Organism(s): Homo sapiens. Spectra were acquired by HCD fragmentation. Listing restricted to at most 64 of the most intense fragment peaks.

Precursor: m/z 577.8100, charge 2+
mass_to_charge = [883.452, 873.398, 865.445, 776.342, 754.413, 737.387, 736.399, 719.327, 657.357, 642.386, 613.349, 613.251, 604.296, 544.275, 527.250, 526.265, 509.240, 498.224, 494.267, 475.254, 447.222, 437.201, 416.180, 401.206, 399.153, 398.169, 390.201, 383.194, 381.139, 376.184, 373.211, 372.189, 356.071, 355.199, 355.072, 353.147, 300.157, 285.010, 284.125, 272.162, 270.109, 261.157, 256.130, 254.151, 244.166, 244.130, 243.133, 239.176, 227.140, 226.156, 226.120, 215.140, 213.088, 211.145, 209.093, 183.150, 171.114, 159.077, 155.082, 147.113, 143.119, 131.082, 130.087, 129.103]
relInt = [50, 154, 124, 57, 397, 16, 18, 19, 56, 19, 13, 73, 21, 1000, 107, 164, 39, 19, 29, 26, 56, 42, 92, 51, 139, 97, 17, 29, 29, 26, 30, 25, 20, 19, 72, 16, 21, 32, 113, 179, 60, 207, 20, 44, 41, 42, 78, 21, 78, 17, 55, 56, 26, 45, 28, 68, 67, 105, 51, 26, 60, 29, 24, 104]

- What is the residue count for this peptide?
  The peptide has 11 residues.

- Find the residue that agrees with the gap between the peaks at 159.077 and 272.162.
  The difference is 113.085, which corresponds to leucine or isoleucine (L/I), residue mass 113.084.

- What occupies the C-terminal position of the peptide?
  Lysine, written K.

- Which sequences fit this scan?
    TGIEPLPGENK (99%)

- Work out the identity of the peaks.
  129.103: y1-H2O
130.087: y1-NH3
131.082: a2
143.119: int. GI-CO
147.113: y1
155.082: int. PG
159.077: b2
171.114: int. GI
183.150: int. PL-CO
211.145: int. PL
215.140: int. IE-CO
243.133: int. IE
244.130: y2-NH3
244.166: a3
254.151: b3-H2O
261.157: y2
272.162: b3
284.125: int. PGE
300.157: int. GIE
372.189: y3-H2O
373.211: a4
383.194: b4-H2O
390.201: y3
398.169: int. PGEN
401.206: b4
447.222: y4
494.267: int. PLPGE
526.265: y5-H2O
527.250: y5-NH3
544.275: y5
657.357: y6
736.399: y7-H2O
737.387: y7-NH3
754.413: y7
865.445: y8-H2O
883.452: y8